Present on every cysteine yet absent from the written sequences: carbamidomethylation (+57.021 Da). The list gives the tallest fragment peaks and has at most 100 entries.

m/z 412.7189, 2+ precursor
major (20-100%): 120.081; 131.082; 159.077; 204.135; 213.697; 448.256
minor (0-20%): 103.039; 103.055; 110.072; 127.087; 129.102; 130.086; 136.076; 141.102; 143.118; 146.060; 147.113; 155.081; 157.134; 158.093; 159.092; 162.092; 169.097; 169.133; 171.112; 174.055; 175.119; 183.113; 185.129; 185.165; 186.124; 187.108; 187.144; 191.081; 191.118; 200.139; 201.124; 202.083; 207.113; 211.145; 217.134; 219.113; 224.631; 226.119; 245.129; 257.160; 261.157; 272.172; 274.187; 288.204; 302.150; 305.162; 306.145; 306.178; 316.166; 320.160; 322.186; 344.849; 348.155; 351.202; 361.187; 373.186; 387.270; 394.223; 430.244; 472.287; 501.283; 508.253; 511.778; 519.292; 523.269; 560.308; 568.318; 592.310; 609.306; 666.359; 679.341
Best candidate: SAFAPFGK - 99%
Modified residues: none; Molecular formula: C40H57N9O10; Calculated monoisotopic mass: 823.4228 Da; Matched intensity: 71%; Bond coverage: 6 of 7; Protein's organism: Homo sapiens; Precursor neutral mass: 823.423 Da
What each peak is: {"Imm-F": 120.08, "y1-H2O": 129.10, "y1-NH3": 130.09, "a2": 131.08, "int. AP-CO": 141.10, "y1": 147.11, "b2": 159.08, "int. AP": 169.10, "y2-H2O": 186.12, "y2-NH3": 187.11, "int. AF-CO": 191.12, "y2": 204.14, "int. PF-CO": 217.13, "int. AF": 219.11, "y4(2+)": 224.63, "int. PF": 245.13, "int. PFG": 302.15, "b3": 306.15, "int. FAP": 316.17, "y3": 351.20, "int. APFG": 373.19, "y4-H2O": 430.24, "y4": 448.26, "y5": 519.29, "y6": 666.36}

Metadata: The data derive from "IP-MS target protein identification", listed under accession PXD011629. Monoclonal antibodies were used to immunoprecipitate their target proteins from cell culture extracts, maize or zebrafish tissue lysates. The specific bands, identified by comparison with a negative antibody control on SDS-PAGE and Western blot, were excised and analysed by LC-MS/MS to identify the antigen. Experimental condition: material: SDS-PAGE gel band of immunoprecipitate; treatment: immunoprecipitation with monoclonal antibody; extract: antibody pull-down, in-gel digest. Protease: trypsin. Which fragmentation method? HCD.